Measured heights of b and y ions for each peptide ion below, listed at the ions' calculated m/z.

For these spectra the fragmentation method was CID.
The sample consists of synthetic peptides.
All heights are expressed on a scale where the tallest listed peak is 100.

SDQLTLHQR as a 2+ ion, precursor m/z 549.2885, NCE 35
175.119 8 y1+
203.066 5 b2+
277.164 1 y4++
303.178 33 y2+
327.688 2 y5++
331.125 24 b3+
384.230 3 y6++
398.203 2 b7++
440.236 87 y3+
444.209 15 b4+
448.259 76 y7++
462.233 1 b8++
505.773 8 y8++
545.257 1 b5+
553.320 7 y4+
654.368 100 y5+
658.341 6 b6+
767.452 46 y6+
795.400 25 b7+
895.511 5 y7+
923.458 11 b8+
1010.538 1 y8+

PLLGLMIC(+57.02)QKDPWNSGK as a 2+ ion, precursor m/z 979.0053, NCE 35
291.166 1 y3+
324.228 2 b3+
381.250 3 b4+
405.209 7 y4+
466.235 5 y8++
494.334 4 b5+
530.265 1 y9++
591.289 2 y5+
610.280 1 y10++
625.374 11 b6+
635.338 2 b11++
666.822 1 y11++
683.865 1 b12++
688.341 100 y6+
732.342 1 y12++
738.458 10 b7+
776.904 1 b13++
788.884 2 y13++
803.368 14 y7+
817.395 11 y14++
833.926 3 b14++
873.937 19 y15++
877.442 7 b15++
898.489 4 b8+
905.953 5 b16++
930.479 5 y16++
931.463 9 y8+
1026.547 6 b9+
1059.522 6 y9+
1154.642 12 b10+
1219.552 19 y10+
1269.669 92 b11+
1332.636 14 y11+
1366.722 1 b12+
1463.677 12 y12+
1552.802 6 b13+
1576.761 1 y13+
1633.782 3 y14+
1666.844 3 b14+
1746.867 1 y15+
1753.876 1 b15+
1810.898 1 b16+

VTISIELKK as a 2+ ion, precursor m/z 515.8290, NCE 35
147.113 1 y1+
201.123 25 b2+
259.171 1 y4++
275.208 5 y2+
314.207 1 b3+
315.713 1 y5++
359.229 2 y6++
388.292 14 y3+
401.239 6 b4+
415.771 82 y7++
466.295 70 y8++
514.324 1 b5+
517.334 1 y4+
630.419 27 y5+
643.366 4 b6+
717.451 100 y6+
756.450 3 b7+
830.535 94 y7+
884.545 4 b8+
931.582 14 y8+

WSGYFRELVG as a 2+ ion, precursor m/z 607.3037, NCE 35
175.108 2 y2+
274.119 7 b2+
287.171 1 y5++
288.192 1 y3+
331.140 1 b3+
399.190 1 b6++
417.234 1 y4+
442.237 1 y7++
494.203 21 b4+
514.264 9 y9++
520.253 28 b8++
569.788 100 b9++
573.336 7 y5+
641.272 2 b5+
720.404 15 y6+
797.373 6 b6+
883.467 3 y7+
926.416 4 b7+
940.489 25 y8+
1027.521 6 y9+
1039.500 22 b8+

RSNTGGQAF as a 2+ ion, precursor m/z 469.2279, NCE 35
166.086 70 y1+
230.119 1 b4++
237.123 35 y2+
244.140 3 b2+
287.141 2 b6++
351.170 2 b7++
358.183 5 b3+
365.182 3 y3+
386.688 72 b8++
422.203 7 y4+
479.225 4 y5+
516.253 4 b5+
573.274 6 b6+
580.273 4 y6+
694.315 2 y7+
701.333 54 b7+
772.370 100 b8+

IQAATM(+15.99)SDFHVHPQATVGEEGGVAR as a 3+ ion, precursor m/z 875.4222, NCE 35
313.187 6 b3+
345.224 1 y3+
359.180 1 y7++
384.224 3 b4+
402.246 1 y4+
437.225 2 y9++
459.267 8 y5+
485.272 2 b5+
523.267 3 y11++
587.297 5 y12++
588.310 8 y6+
609.285 2 b11++
632.307 3 b6+
635.823 22 y13++
704.352 17 y14++
717.353 6 y7+
719.339 3 b7+
753.887 5 y15++
774.374 22 y8+
790.370 5 b14++
822.416 17 y16++
834.366 5 b8+
895.950 19 y17++
925.946 4 b17++
953.464 14 y18++
954.457 8 b18++
981.435 1 b9+
996.980 26 y19++
1018.978 9 b19++
1045.527 8 y11+
1070.497 24 y20++
1083.500 6 b20++
1112.010 2 b21++
1118.494 1 b10+
1156.540 27 y22++
1173.586 2 y12+
1192.058 100 y23++
1217.562 9 b11+
1225.574 2 b24++
1270.639 14 y13+
1354.621 14 b12+
1407.698 4 y14+
1506.766 2 y15+

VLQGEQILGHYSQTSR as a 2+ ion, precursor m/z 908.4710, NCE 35
262.151 1 y2+
341.218 2 b3+
363.199 3 y3+
398.240 1 b4+
468.220 1 y8++
491.257 4 y4+
524.762 1 y9++
527.282 6 b5+
538.298 1 b10++
578.289 27 y5+
581.304 1 y10++
645.333 3 y11++
655.341 6 b6+
663.346 1 b12++
709.855 2 y12++
727.375 1 b13++
738.365 12 y13++
741.353 34 y6+
768.425 13 b7+
777.899 1 b14++
802.395 17 y14++
821.415 1 b15++
858.937 6 y15++
878.411 30 y7+
881.509 13 b8+
935.433 100 y8+
938.531 5 b9+
1048.517 66 y9+
1075.589 19 b10+
1161.601 22 y10+
1238.653 16 b11+
1289.660 19 y11+
1325.685 4 b12+
1418.702 3 y12+
1453.743 5 b13+
1475.724 11 y13+
1554.791 2 b14+
1603.782 1 y14+
1641.823 1 b15+
1716.866 1 y15+

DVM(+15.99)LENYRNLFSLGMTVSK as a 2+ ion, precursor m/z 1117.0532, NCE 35
333.213 10 y3+
362.138 9 b3+
434.261 34 y4+
475.222 7 b4+
485.257 5 y9++
565.301 18 y5+
576.261 6 b9++
598.821 4 y11++
604.265 6 b5+
622.323 75 y6+
706.337 29 b11++
718.308 10 b6+
735.407 41 y7+
815.424 65 y14++
822.439 84 y8+
834.906 23 b14++
881.371 30 b7+
900.426 22 b15++
936.488 23 y16++
950.950 44 b16++
969.507 61 y9+
1000.484 33 b17++
1010.006 46 y17++
1037.472 43 b8+
1044.000 52 b18++
1082.591 29 y10+
1151.515 14 b9+
1196.634 27 y11+
1264.599 41 b10+
1352.735 39 y12+
1411.667 78 b11+
1498.699 40 b12+
1515.799 26 y13+
1611.784 100 b13+
1629.842 23 y14+
1668.805 14 b14+
1799.845 32 b15+
1871.968 1 y16+
1900.893 14 b16+
1999.962 3 b17+

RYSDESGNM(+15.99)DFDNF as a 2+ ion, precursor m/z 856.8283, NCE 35
280.129 6 y2+
320.172 3 b2+
395.156 7 y3+
398.167 1 b7++
407.204 5 b3+
455.188 1 b8++
522.231 13 b4+
528.706 1 b9++
542.225 6 y4+
586.220 3 b10++
651.273 50 b5+
657.251 8 y5+
659.754 13 b11++
717.267 18 b12++
738.305 26 b6+
774.289 100 b13++
795.327 11 b7+
804.287 8 y6+
909.370 15 b8+
918.330 5 y7+
975.351 12 y8+
1056.405 30 b9+
1062.383 21 y9+
1171.432 20 b10+
1191.426 5 y10+
1306.453 5 y11+
1318.500 32 b11+
1393.485 3 y12+
1433.527 23 b12+
1547.570 1 b13+

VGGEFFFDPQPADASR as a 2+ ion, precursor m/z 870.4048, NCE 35
262.151 1 y2+
333.188 5 y3+
343.161 2 b4+
421.212 1 y8++
448.215 3 y4+
490.230 4 b5+
519.252 1 y5+
552.259 1 y10++
616.305 43 y6+
625.794 1 y11++
637.298 12 b6+
699.328 2 y12++
744.363 2 y7+
784.366 16 b7+
792.360 2 y14++
820.871 1 y15++
841.416 100 y8+
899.393 40 b8+
956.443 46 y9+
996.446 1 b9+
1103.512 37 y10+
1124.505 28 b10+
1221.557 1 b11+
1250.580 20 y11+
1292.595 4 b12+
1397.648 7 y12+
1407.622 6 b13+
1478.659 2 b14+
1526.691 1 y13+
1565.691 2 b15+
1583.713 1 y14+
1640.734 1 y15+

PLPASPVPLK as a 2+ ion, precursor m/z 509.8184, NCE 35
147.113 1 y1+
211.144 22 b2+
260.197 1 y2+
277.189 1 y5++
308.197 1 b3+
320.705 1 y6++
357.250 3 y3+
379.234 1 b4+
404.750 100 y8++
456.318 1 y4+
461.292 2 y9++
466.266 1 b5+
553.371 2 y5+
563.319 1 b6+
640.403 4 y6+
662.387 3 b7+
711.440 2 y7+
759.440 1 b8+
808.493 99 y8+
872.524 1 b9+
921.577 1 y9+

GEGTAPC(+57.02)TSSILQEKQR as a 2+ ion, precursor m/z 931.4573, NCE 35
303.178 2 y2+
345.140 1 b4+
416.178 2 b5+
431.272 8 y3+
501.291 1 y8++
513.230 1 b6+
544.807 1 y9++
560.315 10 y4+
595.330 1 y10++
673.261 1 b7+
675.346 3 y11++
688.374 13 y5+
723.872 100 y12++
759.391 19 y13++
774.309 1 b8+
780.372 1 b15++
801.458 21 y6+
809.914 4 y14++
838.425 38 y15++
844.401 1 b16++
861.341 1 b9+
914.542 9 y7+
948.373 1 b10+
1001.574 12 y8+
1061.457 1 b11+
1088.606 12 y9+
1174.541 1 b12+
1189.654 11 y10+
1302.599 2 b13+
1349.684 4 y11+
1431.642 2 b14+
1446.737 49 y12+
1517.774 3 y13+
1559.737 2 b15+
1618.822 1 y14+
1675.843 1 y15+
1687.796 2 b16+